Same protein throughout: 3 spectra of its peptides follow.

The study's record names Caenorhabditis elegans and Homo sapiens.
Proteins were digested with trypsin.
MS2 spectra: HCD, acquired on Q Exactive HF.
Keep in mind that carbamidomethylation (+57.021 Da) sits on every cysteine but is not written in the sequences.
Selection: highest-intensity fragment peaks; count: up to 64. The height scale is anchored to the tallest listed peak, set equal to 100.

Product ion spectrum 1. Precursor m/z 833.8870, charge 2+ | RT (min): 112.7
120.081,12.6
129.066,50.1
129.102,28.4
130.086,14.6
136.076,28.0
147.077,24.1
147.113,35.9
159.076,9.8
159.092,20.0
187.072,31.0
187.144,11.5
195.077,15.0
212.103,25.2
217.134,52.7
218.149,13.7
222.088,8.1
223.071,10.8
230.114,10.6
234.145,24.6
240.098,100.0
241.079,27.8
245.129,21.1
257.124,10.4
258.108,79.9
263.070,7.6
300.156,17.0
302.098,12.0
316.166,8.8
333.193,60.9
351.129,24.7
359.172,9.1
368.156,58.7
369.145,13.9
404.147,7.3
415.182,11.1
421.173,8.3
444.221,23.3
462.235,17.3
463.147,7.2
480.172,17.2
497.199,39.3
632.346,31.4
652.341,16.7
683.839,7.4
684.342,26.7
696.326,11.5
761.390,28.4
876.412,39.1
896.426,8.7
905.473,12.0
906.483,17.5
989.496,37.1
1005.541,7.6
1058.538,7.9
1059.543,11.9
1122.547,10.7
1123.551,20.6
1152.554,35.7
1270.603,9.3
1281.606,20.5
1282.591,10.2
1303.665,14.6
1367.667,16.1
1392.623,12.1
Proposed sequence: EQQEYLDEGLEWK [0.99]
Fragment ions: 147.11 y(1), 333.19 y(2), 462.24 y(3), 632.35 y(5), 761.39 y(6), 876.41 y(7), 989.50 y(8), 1152.55 y(9), 1281.61 y(10), 258.11 b(2), 129.10 y(1)-H2O, 130.09 y(1)-NH3, 316.17 y(2)-NH3, 444.22 y(3)-H2O, 1392.62 y(11)-NH3, 696.33 y(11)-H2O 2+, 240.10 b(2)-H2O, 241.08 b(2)-NH3, 368.16 b(3)-H2O, 369.15 b(3)-NH3, 497.20 b(4)-H2O, 230.11 a(2), 159.08 EG-CO internal, 187.07 EG internal, 257.12 QQ internal, 300.16 EGL internal, 302.10 DEG internal, 415.18 LDEG internal, 421.17 QEY internal, 136.08 imm. Y, 159.09 imm. W

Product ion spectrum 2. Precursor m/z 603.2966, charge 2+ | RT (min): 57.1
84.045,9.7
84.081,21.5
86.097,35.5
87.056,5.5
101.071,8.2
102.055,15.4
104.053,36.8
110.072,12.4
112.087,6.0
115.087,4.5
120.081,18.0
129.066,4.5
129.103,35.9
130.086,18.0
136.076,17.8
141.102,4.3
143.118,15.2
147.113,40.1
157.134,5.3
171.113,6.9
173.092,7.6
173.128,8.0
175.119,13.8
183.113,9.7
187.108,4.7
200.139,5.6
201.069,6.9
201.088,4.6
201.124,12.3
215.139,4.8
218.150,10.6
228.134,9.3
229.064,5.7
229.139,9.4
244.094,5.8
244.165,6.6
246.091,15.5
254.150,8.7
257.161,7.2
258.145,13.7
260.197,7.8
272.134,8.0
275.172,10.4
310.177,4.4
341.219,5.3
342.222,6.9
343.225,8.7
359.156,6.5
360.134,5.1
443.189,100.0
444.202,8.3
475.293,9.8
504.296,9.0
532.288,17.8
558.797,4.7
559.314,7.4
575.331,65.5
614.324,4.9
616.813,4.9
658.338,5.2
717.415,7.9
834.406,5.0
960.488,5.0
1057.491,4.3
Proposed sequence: MNNELESIQK [0.99]
Fragment ions: 147.11 y(1), 275.17 y(2), 475.29 y(4), 717.42 y(6), 246.09 b(2), 360.13 b(3), 129.10 y(1)-H2O, 130.09 y(1)-NH3, 257.16 y(2)-H2O, 258.15 y(2)-NH3, 229.06 b(2)-NH3, 84.05 imm. E-H2O, 84.08 imm. K-NH3, 86.10 imm. L/I, 87.06 imm. N, 101.07 imm. Q, 102.06 imm. E, 104.05 imm. M

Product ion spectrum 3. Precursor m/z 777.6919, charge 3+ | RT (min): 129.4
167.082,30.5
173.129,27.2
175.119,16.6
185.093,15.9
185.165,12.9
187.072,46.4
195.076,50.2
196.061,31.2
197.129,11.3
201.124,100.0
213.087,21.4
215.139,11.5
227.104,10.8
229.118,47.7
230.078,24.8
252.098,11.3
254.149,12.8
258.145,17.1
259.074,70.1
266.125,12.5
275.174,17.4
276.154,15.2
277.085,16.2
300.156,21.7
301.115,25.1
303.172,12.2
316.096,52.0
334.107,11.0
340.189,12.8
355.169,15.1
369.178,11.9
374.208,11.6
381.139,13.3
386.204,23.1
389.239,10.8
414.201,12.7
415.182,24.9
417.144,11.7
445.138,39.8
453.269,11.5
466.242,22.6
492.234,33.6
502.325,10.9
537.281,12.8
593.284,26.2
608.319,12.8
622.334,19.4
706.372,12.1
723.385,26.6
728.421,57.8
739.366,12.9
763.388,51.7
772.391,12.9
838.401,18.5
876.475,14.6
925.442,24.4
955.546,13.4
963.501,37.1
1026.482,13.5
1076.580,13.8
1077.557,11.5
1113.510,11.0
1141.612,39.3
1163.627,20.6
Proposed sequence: DIADVCSLSAADSTSDTGVFGSR [0.90]
Fragment ions: 175.12 y(1), 466.24 y(4), 622.33 y(6), 723.39 y(7), 838.40 y(8), 925.44 y(9), 1026.48 y(10), 1113.51 y(11), 229.12 b(2), 300.16 b(3), 415.18 b(4), 201.12 a(2), 258.15 TGV internal

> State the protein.
Non-muscle myosin heavy chain II (nmy-2, Q22869, Caenorhabditis elegans).